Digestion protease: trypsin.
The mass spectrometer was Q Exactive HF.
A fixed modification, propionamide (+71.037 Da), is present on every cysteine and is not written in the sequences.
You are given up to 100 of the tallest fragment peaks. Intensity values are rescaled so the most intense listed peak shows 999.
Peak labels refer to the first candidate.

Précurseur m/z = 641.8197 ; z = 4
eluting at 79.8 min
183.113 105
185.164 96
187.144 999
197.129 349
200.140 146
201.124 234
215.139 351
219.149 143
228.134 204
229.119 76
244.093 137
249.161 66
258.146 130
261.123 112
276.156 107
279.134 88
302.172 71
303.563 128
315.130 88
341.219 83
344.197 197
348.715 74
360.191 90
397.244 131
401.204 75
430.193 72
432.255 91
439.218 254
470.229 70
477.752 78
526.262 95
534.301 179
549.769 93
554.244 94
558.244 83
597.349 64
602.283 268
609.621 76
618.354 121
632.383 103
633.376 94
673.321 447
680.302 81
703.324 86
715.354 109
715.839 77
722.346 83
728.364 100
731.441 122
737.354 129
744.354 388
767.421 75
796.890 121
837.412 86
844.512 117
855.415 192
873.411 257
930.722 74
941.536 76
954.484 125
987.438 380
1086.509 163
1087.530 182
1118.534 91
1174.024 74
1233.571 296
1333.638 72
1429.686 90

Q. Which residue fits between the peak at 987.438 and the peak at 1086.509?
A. gap=99.071; residue=valine (V); residue mass=99.068

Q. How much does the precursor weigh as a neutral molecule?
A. From (m/z − 1.00728) × 4 we get 2563.250 Da.

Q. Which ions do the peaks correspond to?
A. y2 at 276.156, y3 at 439.218, y4 at 602.283, y5 at 673.321, y6 at 744.354, y7 at 873.411, y8 at 987.438, y9 at 1086.509, y10 at 1233.571, y12 at 1429.686, y12^2 at 715.354, y13^2 at 796.890, b2 at 215.139, b3 at 302.172, y2-H2O at 258.146, y14-H2O^2 at 837.412, b2-H2O at 197.129, b4-H2O at 397.244, b9-H2O at 855.415, b10-H2O at 954.484, b11-NH3 at 1118.534, a2 at 187.144, IS-H2O internal at 183.113, IS internal at 201.124, LGG internal at 228.134, DQ internal at 244.093, YP internal at 261.123, NEA internal at 315.130, PVF internal at 344.197, VYP internal at 360.191

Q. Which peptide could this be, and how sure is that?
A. TISLGGDQTVYPVFVNEAAYYEK, probability 0.99

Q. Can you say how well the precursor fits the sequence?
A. Using the theoretical m/z of 641.8193, one obtains an error of +0.6 ppm.

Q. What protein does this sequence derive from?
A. Aspartoacylase (ASPA, F1MUZ8), residues 269 to 291.

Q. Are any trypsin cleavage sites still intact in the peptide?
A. Zero missed sites.